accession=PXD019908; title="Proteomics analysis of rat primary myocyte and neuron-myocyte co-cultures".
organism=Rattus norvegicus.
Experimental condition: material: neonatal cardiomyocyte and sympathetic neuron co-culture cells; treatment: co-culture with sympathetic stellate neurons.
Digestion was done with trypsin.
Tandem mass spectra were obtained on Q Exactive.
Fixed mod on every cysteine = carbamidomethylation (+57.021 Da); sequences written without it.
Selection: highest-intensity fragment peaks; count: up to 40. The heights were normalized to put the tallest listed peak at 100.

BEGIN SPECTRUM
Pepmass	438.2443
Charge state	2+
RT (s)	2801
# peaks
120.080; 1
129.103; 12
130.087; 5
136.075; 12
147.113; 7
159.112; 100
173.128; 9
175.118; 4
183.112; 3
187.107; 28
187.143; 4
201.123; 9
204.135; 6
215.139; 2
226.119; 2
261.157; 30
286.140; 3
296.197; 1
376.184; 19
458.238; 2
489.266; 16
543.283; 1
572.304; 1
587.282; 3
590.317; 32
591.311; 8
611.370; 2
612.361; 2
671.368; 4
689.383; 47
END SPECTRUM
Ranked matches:
1. SVVTLDGGK	very strong
Matched intensity: 90%
Cleavages seen: 7 of 8
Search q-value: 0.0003
Protein match: Fatty acid-binding protein, heart (Fabp3, P07483)
Protein's organism: Rattus norvegicus
Order not fixed by the main ion series: S1-V2
Fragment matches: 147.113 -> y1 +K, 204.135 -> y2 +G, 261.157 -> y3 +G, 376.184 -> y4 +D, 489.266 -> y5 +L, 590.317 -> y6 +T, 689.383 -> y7 +V, 187.107 -> b2 +SV, 129.103 -> y1-H2O, 130.087 -> y1-NH3, 572.304 -> y6-H2O, 671.368 -> y7-H2O, 159.112 -> a2, 173.128 -> internal VT-CO, 183.112 -> internal VT-H2O, 187.143 -> internal TL-CO, 201.123 -> internal VT, 215.139 -> internal TL, 286.140 -> internal LDG